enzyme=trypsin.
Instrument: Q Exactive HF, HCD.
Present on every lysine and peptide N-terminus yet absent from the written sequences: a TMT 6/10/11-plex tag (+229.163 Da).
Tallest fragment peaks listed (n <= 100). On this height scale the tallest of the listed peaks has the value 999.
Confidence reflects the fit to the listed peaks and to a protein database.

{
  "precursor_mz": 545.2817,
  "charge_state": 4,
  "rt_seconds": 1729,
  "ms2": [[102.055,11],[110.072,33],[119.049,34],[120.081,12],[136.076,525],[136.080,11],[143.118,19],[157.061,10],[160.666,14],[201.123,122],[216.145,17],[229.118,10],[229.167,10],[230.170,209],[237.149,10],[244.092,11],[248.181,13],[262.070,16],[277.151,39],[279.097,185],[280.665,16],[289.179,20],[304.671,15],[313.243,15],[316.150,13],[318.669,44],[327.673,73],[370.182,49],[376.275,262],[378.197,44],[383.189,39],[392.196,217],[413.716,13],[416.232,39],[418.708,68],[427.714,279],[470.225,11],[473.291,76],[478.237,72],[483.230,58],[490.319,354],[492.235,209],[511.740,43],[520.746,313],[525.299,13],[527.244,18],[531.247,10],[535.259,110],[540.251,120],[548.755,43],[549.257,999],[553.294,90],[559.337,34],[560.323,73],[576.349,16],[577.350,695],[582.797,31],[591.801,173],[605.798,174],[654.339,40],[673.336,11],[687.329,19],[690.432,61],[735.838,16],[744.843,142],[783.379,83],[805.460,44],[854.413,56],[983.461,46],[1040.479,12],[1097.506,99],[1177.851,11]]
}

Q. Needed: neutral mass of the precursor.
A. 2177.098 Da. Working: subtract the proton mass 1.00728 from the m/z, then multiply by 4.

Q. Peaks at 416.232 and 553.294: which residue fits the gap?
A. The peaks are 137.062 apart, matching histidine (H) with residue mass 137.059.

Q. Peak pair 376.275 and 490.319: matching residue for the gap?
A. They sit 114.044 apart, and that matches asparagine (N) (residue mass 114.043).

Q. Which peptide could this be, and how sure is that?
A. GEHTEAEGGIYDISNK
ID confidence: 99%

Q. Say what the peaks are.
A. 376.275 y1 | 490.319 y2 | 577.350 y3 | 289.179 y3^2 | 690.432 y4 | 805.460 y5 | 416.232 b2 | 553.294 b3 | 277.151 b3^2 | 654.339 b4 | 327.673 b4^2 | 783.379 b5 | 392.196 b5^2 | 854.413 b6 | 427.714 b6^2 | 983.461 b7 | 492.235 b7^2 | 1040.479 b8 | 520.746 b8^2 | 1097.506 b9 | 549.257 b9^2 | 605.798 b10^2 | 687.329 b11^2 | 744.843 b12^2 | 473.291 y2-NH3 | 237.149 y2-NH3^2 | 559.337 y3-H2O | 560.323 y3-NH3 | 280.665 y3-NH3^2 | 318.669 b4-H2O^2 | 383.189 b5-H2O^2 | 418.708 b6-H2O^2 | 483.230 b7-H2O^2 | 511.740 b8-H2O^2 | 540.251 b9-H2O^2 | 735.838 b12-H2O^2 | 525.299 a3 | 201.123 int IS | 229.118 int DI | 244.092 int EGG | 279.097 int YD | 316.150 int DIS | 102.055 E immonium | 110.072 H immonium | 136.076 Y immonium | 230.170 tag ion

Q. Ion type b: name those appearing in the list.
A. b2, b3, b4, b5, b6, b7, b8, b9, b10, b11 and b12.